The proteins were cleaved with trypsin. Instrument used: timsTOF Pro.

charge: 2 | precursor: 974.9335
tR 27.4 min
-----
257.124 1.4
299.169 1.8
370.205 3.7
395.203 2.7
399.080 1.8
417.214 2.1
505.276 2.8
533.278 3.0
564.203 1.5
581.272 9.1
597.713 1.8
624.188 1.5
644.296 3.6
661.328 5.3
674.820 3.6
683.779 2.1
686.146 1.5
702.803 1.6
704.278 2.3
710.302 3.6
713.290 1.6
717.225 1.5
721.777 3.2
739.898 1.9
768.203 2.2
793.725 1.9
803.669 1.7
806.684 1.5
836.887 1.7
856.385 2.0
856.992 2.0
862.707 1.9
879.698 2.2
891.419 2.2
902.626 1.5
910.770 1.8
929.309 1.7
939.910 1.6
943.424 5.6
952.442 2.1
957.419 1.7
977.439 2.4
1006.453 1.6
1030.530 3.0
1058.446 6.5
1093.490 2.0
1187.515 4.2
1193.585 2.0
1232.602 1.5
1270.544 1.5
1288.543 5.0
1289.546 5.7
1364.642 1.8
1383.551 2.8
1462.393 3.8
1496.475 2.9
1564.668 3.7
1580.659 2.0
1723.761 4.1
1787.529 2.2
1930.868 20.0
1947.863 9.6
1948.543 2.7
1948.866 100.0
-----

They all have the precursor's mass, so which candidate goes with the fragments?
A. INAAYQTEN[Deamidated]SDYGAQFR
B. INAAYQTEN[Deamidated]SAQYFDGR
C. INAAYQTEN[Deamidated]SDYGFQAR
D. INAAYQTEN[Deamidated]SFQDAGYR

Result: D, INAAYQTEN[Deamidated]SFQDAGYR. Count the b and y ions that match: 12 for A, 12 for B, 12 for C and 14 for D.

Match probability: 0.99
Assignments: 1948.866 -> parent | 581.272 -> y5 | 1058.446 -> y9 | 1289.546 -> y11 iso1 | 943.424 -> y8 | 661.328 -> b6 | 1288.543 -> y11 | 1187.515 -> y10 | 370.205 -> b4 | 644.296 -> b6-NH3 | 533.278 -> b5 | 505.276 -> a5 | 395.203 -> y3 | 891.419 -> b8 | 1093.490 -> b10 | 856.385 -> y7 | 299.169 -> b3 | 1006.453 -> b9 | 1270.544 -> y11-H2O | 257.124 -> int NAA